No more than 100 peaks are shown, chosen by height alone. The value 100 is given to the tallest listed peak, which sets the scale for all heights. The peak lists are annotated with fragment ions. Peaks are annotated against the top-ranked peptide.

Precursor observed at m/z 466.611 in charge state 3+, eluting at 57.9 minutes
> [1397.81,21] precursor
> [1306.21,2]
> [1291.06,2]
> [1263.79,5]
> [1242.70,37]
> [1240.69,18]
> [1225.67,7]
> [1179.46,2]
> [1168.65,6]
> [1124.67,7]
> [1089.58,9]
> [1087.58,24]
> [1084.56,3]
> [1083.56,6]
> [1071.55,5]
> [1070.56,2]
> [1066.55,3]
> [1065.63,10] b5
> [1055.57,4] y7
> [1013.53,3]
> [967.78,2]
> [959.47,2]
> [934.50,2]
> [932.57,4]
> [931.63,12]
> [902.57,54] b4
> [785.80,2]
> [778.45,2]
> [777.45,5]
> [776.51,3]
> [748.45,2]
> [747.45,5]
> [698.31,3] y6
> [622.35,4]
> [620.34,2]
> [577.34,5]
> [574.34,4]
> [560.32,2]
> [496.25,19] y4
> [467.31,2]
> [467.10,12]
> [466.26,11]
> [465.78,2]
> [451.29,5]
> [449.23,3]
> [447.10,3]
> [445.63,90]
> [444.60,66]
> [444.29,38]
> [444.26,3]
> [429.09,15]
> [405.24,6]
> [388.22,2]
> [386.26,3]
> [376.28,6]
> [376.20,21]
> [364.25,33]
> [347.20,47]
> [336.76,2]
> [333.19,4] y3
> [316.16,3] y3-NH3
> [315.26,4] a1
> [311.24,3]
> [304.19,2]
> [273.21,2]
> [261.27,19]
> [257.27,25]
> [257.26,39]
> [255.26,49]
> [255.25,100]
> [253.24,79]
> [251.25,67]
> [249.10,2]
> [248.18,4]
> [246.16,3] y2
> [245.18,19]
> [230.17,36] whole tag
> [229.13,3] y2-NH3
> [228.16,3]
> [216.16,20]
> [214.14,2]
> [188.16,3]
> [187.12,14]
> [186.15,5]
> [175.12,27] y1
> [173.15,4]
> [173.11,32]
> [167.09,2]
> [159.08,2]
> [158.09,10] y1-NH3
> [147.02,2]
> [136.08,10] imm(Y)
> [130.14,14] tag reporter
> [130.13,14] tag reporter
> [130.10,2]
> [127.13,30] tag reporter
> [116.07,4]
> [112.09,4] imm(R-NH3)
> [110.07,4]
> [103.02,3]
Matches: {"[TMT6plex]-LK[TMT6plex]SDYSAR": "probable"}
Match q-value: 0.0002 | Precursor neutral mass: 1396.811 Da

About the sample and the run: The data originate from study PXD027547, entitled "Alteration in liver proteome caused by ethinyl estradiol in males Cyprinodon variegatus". The biological material was derived from Cyprinodon variegatus. Sample details: run type: fraction series; material: liver; sex: male; TMT mix: 5 ethinyl estradiol 100 ng/L pools and 5 solvent control (DMSO) pools; time: 7 days exposure. Digestion: trypsin. Instrument | LTQ Orbitrap Elite.